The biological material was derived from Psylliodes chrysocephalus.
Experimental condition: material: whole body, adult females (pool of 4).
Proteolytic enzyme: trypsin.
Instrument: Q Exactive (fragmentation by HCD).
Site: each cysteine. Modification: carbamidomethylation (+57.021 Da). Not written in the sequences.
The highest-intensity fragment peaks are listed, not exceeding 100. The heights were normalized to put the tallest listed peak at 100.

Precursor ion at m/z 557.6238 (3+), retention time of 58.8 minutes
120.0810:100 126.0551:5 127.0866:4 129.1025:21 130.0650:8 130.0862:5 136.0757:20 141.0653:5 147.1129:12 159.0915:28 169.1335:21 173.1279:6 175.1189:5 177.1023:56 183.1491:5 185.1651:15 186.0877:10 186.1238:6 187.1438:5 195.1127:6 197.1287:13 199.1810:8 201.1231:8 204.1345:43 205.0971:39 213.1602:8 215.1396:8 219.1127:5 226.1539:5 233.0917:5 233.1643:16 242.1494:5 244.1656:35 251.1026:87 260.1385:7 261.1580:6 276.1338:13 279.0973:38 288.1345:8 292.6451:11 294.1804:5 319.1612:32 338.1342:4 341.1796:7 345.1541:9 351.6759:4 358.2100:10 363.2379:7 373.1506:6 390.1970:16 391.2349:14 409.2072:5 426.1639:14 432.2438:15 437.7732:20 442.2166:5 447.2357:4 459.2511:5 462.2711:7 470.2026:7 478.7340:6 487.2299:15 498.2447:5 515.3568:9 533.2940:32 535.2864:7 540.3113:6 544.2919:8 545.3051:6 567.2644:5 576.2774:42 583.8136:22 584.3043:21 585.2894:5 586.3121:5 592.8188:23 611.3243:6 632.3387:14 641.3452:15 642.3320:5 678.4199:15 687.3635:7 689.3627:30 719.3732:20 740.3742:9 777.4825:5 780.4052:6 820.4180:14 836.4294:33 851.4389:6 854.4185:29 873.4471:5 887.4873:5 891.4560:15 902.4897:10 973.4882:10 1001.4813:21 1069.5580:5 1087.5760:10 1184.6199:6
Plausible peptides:
* GFANPPPVATWTLDGK | 0.99
Molecular formula: C78H115N19O22
Calculated mass: 1669.8464 Da
Precursor mass error: +1.9 ppm
Share of listed intensity explained: 54%
Bonds covered: 13 of 15
Protein match: Obscurin (PSYICH_LOCUS8494, A0A9P0GFX6)
Position in protein: 2058-2073
Observed mass: 1669.850 Da
Order not fixed by the main ion series: G1-F2, P7-V8
Fragment matches:
mz,ion
120.08,imm. F
177.10,a2
204.13,y2
205.10,b2
319.16,y3
533.29,y5
689.36,y13-H2O²⁺
159.09,imm. W
592.82,y11²⁺
583.81,y11-H2O²⁺
169.13,int(PV-CO)
584.30,y11-NH3²⁺
129.10,y1-H2O
719.37,y6
641.35,y12²⁺
432.24,y4
487.23,b5
891.46,y8
632.34,y12-H2O²⁺
820.42,y7
391.23,int(PPPV)
276.13,b3
197.13,int(PV)
147.11,y1
1087.58,y10
186.09,int(AN)
544.29,y10²⁺
288.13,int(TW)
215.14,int(TL)
462.27,int(PPPVA)
470.20,b5-NH3
535.29,y10-H2O²⁺
260.14,int(TW-CO)
780.41,b8
1184.62,y11
851.44,b9
186.12,y2-H2O
373.15,b4-NH3
195.11,int(PP)
130.09,y1-NH3
219.11,int(FA)
294.18,int(PPV)
187.14,int(TL-CO)
1069.56,y10-H2O
873.45,y8-H2O
351.68,y6-NH3²⁺